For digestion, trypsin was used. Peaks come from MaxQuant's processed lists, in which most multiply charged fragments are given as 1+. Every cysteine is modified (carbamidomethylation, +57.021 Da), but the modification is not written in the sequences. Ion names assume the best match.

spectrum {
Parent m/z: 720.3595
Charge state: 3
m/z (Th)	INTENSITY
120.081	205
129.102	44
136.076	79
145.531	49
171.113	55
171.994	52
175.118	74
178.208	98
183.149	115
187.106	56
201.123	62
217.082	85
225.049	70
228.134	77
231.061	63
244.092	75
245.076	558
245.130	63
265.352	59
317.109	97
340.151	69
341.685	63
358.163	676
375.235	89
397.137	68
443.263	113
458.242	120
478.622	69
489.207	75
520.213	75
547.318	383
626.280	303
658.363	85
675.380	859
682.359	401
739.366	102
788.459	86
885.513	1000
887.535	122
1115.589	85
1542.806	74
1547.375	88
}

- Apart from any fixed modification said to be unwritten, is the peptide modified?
  Nope.

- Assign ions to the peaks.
  175.118 [y1] | 375.235 [y3] | 547.318 [y5] | 675.380 [y6] | 788.459 [y7] | 885.513 [y8] | 443.263 [y8++] | 245.076 [b2] | 358.163 [b3] | 489.207 [b4] | 658.363 [y6-NH3] | 340.151 [b3-H2O] | 217.082 [a2] | 201.123 [int(LS)] | 228.134 [int(LN)] | 244.092 [int(NE)] | 245.130 [int(IM)] | 317.109 [int(SND)]

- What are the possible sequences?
  DEIMLNELSNDPIQTAISR
Match confidence: near certain

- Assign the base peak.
  m/z 885.513 is due to y8, that is, the last 8 residues (PIQTAISR), charge 1+.

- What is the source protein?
  Kinesin-like protein KIF13A isoform X1 (LOC118282029, A0A9R0DWN1, Spodoptera frugiperda), residues 581 to 599 (shared; other genes: 2).

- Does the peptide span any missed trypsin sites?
  None.

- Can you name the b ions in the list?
  b2, b3 and b4.